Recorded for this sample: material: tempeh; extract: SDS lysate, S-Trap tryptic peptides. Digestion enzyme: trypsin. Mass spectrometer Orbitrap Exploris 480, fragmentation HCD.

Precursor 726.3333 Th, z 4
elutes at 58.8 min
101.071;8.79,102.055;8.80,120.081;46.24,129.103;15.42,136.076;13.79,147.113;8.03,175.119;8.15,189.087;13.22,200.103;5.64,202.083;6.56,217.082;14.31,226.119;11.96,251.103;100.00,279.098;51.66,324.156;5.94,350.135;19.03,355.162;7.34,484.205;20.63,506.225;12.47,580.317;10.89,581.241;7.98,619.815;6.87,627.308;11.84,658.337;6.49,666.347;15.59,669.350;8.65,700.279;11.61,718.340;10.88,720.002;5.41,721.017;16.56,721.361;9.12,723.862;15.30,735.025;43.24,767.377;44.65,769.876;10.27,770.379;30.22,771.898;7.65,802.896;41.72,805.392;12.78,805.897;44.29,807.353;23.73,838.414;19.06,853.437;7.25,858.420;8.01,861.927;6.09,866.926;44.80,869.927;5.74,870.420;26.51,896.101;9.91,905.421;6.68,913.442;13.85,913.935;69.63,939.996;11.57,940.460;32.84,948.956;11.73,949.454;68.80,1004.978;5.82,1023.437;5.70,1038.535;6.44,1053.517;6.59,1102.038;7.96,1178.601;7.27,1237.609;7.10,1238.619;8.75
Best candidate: SEPQEEPPEFGAASDGDADRNMVLGKR
Certainty: fairly high, 90%
Runners-up: none close
Modifications: none
Theoretical neutral mass: 2901.3199 Da
Matched intensity: 39%
Bond coverage: 13 of 26
Precursor neutral mass: 2901.304 Da
Ions assigned: 101.071: Q immonium, 102.055: E immonium, 120.081: F immonium, 175.119: y1, 189.087: a2, 200.103: int GAA, 217.082: b2, 324.156: int EPP, 355.162: int EPQ, 484.205: int EPQE, 580.317: y10 2+, 627.308: y18 3+, 666.347: y12 2+, 700.279: b6, 723.862: y13 2+, 735.025: y21 3+, 767.377: y14 2+, 802.896: y15 2+, 838.414: y16 2+, 866.926: y17 2+, 940.460: y18 2+, 1004.978: y19 2+, 1023.437: b9, 1053.517: y20 2+, 1102.038: y21 2+